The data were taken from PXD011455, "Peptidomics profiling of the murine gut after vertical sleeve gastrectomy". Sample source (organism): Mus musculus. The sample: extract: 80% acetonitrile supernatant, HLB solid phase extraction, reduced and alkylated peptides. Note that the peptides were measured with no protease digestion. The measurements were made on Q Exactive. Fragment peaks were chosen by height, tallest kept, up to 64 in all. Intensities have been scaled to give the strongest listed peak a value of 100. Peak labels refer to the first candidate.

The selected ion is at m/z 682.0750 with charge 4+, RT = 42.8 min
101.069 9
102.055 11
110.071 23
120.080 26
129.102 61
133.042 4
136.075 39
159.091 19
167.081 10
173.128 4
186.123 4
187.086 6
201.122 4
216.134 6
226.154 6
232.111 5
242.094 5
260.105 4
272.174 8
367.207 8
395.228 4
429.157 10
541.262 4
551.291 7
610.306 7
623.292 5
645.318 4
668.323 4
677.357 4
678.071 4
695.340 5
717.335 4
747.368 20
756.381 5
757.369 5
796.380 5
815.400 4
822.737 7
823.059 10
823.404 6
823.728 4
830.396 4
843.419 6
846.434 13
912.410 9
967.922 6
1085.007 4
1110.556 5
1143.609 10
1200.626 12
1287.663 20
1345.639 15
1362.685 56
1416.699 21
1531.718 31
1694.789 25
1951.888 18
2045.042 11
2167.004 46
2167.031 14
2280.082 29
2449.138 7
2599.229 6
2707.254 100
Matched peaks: 101.069 is a1, 102.055 is immonium E, 110.071 is immonium H, 120.080 is immonium F, 133.042 is immonium C(cam), 136.075 is immonium Y, 159.091 is immonium W, 173.128 is IS-CO internal, 201.122 is IS internal, 216.134 is SK internal, 232.111 is a2, 242.094 is b2-H2O, 260.105 is b2, 429.157 is b3-NH3, 541.262 is b4-H2O, 610.306 is y4, 747.368 is y5, 756.381 is b6-H2O, 757.369 is b6-NH3, 822.737 is y20³⁺, 846.434 is y6, 912.410 is y15²⁺, 967.922 is y16-NH3²⁺, 1143.609 is y9, 1200.626 is y10, 1287.663 is y11, 1416.699 is y12, 1531.718 is y13, 1694.789 is y14, 1951.888 is y16, 2167.031 is y18, 2280.082 is y19, 2449.138 is y20-NH3
Peptide candidates:
1. QMWISKQEYDESGPSIVHRKC(+57.02)F (99%)
Modified residues: carbamidomethylation on C21
Molecular formula: C120H181N33O36S2
Calculated monoisotopic mass: 2724.2788 Da
Precursor error: -2.9 ppm
Order not fixed by the main ion series: Q1-M2, S5-K6, P14-I16, R19-F22